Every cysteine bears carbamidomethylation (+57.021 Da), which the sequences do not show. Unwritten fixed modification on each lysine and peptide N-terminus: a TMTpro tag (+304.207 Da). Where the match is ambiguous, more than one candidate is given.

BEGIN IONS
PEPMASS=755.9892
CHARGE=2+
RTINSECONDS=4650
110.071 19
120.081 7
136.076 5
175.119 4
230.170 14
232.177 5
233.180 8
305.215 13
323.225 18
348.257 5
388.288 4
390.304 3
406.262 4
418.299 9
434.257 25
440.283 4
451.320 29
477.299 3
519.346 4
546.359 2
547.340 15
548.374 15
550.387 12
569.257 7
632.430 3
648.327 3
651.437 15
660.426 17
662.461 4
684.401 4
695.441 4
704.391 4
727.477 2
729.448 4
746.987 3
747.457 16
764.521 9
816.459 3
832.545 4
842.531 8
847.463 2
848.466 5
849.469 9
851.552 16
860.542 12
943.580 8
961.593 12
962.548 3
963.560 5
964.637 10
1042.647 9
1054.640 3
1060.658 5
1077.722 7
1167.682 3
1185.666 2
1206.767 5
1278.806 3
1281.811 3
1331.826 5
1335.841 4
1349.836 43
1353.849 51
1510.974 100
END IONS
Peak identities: {"305.215": "tag ion", "406.262": "a_1", "434.257": "b_1", "451.320": "y_1", "519.346": "a_2", "547.340": "b_2", "550.387": "y_2", "632.430": "a_3", "651.437": "y_3", "660.426": "b_3", "729.448": "b_4-H2O", "746.987": "prec-H2O²⁺", "747.457": "b_4", "764.521": "y_4", "832.545": "a_5", "842.531": "b_5-H2O", "851.552": "y_5", "860.542": "b_5", "943.580": "b_6-H2O", "961.593": "b_6", "964.637": "y_6", "1042.647": "b_7-H2O", "1060.658": "b_7", "1077.722": "y_7", "1510.974": "prec"}
Matches: {"EILSLTVK": "high, 99%"}
Modified residues: only the fixed ones; Precursor mass error: +0.7 ppm; Share of listed intensity explained: 54%; Bonds covered: 7 of 7; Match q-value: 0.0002; Protein match: TNF receptor-associated factor 6 (Traf6, B5DF45); Position in protein: 126-133; Neutral mass: 1509.964 Da; Residues the ladder does not order: none

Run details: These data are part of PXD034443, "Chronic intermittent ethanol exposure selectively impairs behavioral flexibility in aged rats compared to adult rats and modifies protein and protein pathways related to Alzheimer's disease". Sample: Rattus norvegicus. Experimental condition: material: hippocampus; time: aged (70 weeks old at start); tmt mix: ethanol gavage and water gavage rats; fraction: 14. The proteins had been digested by trypsin. Instrument for these spectra: Q Exactive HF.